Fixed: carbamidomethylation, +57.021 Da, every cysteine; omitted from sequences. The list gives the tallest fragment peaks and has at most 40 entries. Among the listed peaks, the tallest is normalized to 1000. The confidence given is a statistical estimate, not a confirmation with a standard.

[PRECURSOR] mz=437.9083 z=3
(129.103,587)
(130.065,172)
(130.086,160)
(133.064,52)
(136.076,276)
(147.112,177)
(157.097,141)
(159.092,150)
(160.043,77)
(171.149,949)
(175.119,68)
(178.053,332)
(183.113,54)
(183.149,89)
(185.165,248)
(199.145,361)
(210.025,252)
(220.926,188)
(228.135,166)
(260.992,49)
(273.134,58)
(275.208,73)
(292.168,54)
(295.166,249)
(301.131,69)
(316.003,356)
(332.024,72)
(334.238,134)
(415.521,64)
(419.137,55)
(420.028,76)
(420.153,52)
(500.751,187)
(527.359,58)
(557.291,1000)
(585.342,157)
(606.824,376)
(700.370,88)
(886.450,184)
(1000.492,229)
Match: VVINWDFYKK
Certainty: almost certain
Elemental formula: C65H94N14O15
Error: +0.6 ppm
Intensity explained: 65%
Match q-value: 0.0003
Species: Dictyostelium discoideum
Precursor neutral mass: 1310.703 Da
Order taken from the database: F7-Y8
Annotated peaks:
(129.103,587) (y1-H2O)
(130.065,172) (none)
(130.086,160) (y1-NH3)
(133.064,52) (none)
(136.076,276) (immonium Y)
(147.112,177) (y1)
(157.097,141) (none)
(159.092,150) (immonium W)
(160.043,77) (none)
(171.149,949) (a2)
(175.119,68) (none)
(178.053,332) (none)
(183.113,54) (none)
(183.149,89) (none)
(185.165,248) (none)
(199.145,361) (b2)
(210.025,252) (none)
(220.926,188) (none)
(228.135,166) (int IN)
(260.992,49) (none)
(273.134,58) (int NW-CO)
(275.208,73) (y2)
(292.168,54) (int YK)
(295.166,249) (none)
(301.131,69) (int NW)
(316.003,356) (none)
(332.024,72) (none)
(334.238,134) (none)
(415.521,64) (none)
(419.137,55) (none)
(420.028,76) (none)
(420.153,52) (none)
(500.751,187) (y7^2)
(527.359,58) (none)
(557.291,1000) (y8^2)
(585.342,157) (y4)
(606.824,376) (y9^2)
(700.370,88) (y5)
(886.450,184) (y6)
(1000.492,229) (y7)

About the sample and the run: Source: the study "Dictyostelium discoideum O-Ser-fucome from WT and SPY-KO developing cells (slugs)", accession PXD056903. Biological source: Dictyostelium discoideum. Experimental condition: strain: AX3; genotype: wild type; treatment: immunoprecipitation with anti-O-Ser-fucose antibody; extract: anti-FOS immunoprecipitate. Digestion was done with trypsin. Which instrument and fragmentation? Q Exactive Plus and HCD.